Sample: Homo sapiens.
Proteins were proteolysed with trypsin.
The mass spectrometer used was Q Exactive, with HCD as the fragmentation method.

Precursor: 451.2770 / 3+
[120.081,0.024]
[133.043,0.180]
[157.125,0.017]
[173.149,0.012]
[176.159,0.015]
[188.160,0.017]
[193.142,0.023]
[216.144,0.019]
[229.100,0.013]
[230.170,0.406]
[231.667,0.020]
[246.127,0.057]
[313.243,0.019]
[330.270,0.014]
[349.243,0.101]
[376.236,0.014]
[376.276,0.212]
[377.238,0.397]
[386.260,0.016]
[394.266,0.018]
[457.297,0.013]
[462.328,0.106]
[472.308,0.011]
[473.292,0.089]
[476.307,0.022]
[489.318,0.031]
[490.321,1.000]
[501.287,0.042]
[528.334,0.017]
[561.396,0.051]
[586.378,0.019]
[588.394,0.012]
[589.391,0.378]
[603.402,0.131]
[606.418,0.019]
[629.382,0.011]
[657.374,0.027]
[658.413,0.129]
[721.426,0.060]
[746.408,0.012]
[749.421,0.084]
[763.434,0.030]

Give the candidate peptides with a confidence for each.
* [TMT6plex]-FIVC[Carbamidomethyl]LNK[TMT6plex] - 99%

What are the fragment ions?
376.276 y1 +K[TMT6plex] | 603.402 y3 +LN | 763.434 y4 +C[Carbamidomethyl] | 377.238 b1 +[TMT6plex]-F | 490.321 b2 +I | 589.391 b3 +V | 749.421 b4 +C[Carbamidomethyl] | 473.292 y2-17 | 586.378 y3-17 | 746.408 y4-17 | 472.308 b2-18 | 349.243 a1 | 462.328 a2 | 561.396 a3 | 721.426 a4 | 120.081 imm(F) | 133.043 imm(C(cam)) | 230.170 tag ion

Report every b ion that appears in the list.
b1, b2, b3 and b4.

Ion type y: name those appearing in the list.
y1, y3 and y4.

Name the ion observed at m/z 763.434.
The ion at m/z 763.434 is y4, corresponding to the last 4 residues (CLNK), charge 1+.